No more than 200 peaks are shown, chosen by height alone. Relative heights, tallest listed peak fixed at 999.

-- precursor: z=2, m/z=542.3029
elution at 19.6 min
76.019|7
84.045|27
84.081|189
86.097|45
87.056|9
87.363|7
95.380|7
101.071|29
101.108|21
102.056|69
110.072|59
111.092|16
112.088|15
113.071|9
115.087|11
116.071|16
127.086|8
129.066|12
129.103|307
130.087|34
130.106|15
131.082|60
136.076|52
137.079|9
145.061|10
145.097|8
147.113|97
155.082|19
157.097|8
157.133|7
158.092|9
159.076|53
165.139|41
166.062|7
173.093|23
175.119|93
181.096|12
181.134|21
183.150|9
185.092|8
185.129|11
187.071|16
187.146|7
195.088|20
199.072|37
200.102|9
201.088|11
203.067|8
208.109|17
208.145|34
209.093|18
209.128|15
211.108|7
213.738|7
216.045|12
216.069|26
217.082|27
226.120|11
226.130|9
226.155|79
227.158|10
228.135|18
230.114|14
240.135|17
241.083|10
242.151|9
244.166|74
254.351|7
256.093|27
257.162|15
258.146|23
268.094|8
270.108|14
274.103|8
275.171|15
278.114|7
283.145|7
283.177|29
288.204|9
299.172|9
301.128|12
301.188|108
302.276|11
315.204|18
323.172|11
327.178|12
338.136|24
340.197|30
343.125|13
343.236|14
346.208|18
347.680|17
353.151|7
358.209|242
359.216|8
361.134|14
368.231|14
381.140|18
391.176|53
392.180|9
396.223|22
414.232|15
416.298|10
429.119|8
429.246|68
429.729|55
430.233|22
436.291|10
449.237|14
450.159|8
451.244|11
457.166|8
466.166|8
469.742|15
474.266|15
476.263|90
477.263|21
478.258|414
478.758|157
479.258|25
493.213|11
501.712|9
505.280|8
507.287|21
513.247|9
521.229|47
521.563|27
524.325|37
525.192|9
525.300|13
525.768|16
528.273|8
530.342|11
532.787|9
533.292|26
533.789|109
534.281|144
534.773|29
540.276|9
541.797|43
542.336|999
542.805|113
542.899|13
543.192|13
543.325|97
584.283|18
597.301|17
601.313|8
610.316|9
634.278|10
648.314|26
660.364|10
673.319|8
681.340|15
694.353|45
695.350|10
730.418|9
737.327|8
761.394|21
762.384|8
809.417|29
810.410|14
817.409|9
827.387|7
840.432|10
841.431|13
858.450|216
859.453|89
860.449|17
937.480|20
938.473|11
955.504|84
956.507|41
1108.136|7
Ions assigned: y1+ (147.113); y2+ (275.171); y3+ (346.208); y4+ (474.266); y5+ (648.314); y6+ (761.394); y7+ (858.450); y7++ (429.729); y8+ (955.504); y8++ (478.258); b2+ (226.155); b4+ (436.291); y1-H2O+ (129.103); y1-NH3+ (130.087); y2-H2O+ (257.162); y2-NH3+ (258.146); y7-NH3+ (841.431); y8-NH3++ (469.742); b2-H2O+ (208.145); b2-NH3+ (209.128); a1+ (101.108); precursor-NH3++ (533.789); int. PLC(+71.04)Q (513.247); int. PLC(+71.04)QA (584.283); int. PPLC(+71.04)QA (681.340); imm(Q-NH3) (84.045); imm(K-NH3) (84.081); imm(L/I) (86.097); imm(Q) (101.071); y1-H2O+ M+1 (130.106); b2+ M+1 (227.158); y7++ M+1 (430.233); y8++ M+1 (478.758); y8++ M+2 (479.258); y7+ M+1 (859.453); y7+ M+2 (860.449); y8+ M+1 (956.507)
Top hit: KPPLC(+71.04)QAQK (highly likely)
Modifications: propionamide on C5; Precursor mass error: +0.6 ppm; Explained intensity: 36%; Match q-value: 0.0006; Protein: Ankyrin repeat domain protein (Esi_0169_0059, D7FMG7); Location: 489-497; Observed mass: 1082.591 Da; Order taken from the database: none

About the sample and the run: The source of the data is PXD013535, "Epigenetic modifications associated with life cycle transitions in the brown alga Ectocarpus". Organism of origin: Ectocarpus siliculosus. Sample details: strain: Ec32; material: histones from isolated nuclei; extract: acid-extracted histones, SDS-PAGE gel band, protease digest. Digest: trypsin. Measured on Q Exactive HF-X (HCD).